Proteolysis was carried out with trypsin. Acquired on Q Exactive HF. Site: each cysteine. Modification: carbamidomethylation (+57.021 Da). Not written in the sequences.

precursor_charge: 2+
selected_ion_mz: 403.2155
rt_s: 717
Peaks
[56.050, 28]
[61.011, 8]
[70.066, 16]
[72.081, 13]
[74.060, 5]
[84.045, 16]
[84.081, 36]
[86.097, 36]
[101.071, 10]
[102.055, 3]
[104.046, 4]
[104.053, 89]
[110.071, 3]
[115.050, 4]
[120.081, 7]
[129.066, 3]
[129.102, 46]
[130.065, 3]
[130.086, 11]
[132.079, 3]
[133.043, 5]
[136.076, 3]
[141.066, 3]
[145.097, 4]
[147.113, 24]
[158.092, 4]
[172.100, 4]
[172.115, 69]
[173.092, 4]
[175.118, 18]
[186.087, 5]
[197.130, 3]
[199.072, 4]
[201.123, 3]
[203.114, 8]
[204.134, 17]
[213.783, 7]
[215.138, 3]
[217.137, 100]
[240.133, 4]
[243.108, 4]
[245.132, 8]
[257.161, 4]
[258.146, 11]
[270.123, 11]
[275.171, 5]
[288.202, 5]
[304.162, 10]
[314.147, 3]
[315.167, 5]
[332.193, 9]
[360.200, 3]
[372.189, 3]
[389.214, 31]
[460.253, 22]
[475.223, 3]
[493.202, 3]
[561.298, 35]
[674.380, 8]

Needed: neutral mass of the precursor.
M = (m/z − 1.00728) × 2 = 804.416 Da.

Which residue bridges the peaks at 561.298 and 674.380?
Observed difference: 113.082. Matching residue: leucine or isoleucine (L/I). Residue mass: 113.084.

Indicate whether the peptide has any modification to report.
No modification to report.

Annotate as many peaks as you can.
147.113: y1 | 275.171: y2 | 332.193: y3 | 389.214: y4 | 460.253: y5 | 561.298: y6 | 674.380: y7 | 245.132: b2 | 129.102: y1-H2O | 130.086: y1-NH3 | 257.161: y2-H2O | 258.146: y2-NH3 | 315.167: y3-NH3 | 372.189: y4-NH3 | 217.137: a2 | 115.050: int. GG | 129.066: int. AG | 145.097: int. TA-CO | 158.092: int. GQ-CO | 173.092: int. TA | 186.087: int. GQ | 197.130: int. LT-H2O | 215.138: int. LT | 243.108: int. GGQ | 314.147: int. AGGQ | 74.060: imm. T | 84.045: imm. Q-NH3 | 84.081: imm. K-NH3 | 86.097: imm. L/I | 101.071: imm. Q | 104.053: imm. M

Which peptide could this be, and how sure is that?
MLTAGGQK
Probability correct: 99%

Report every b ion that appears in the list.
b2.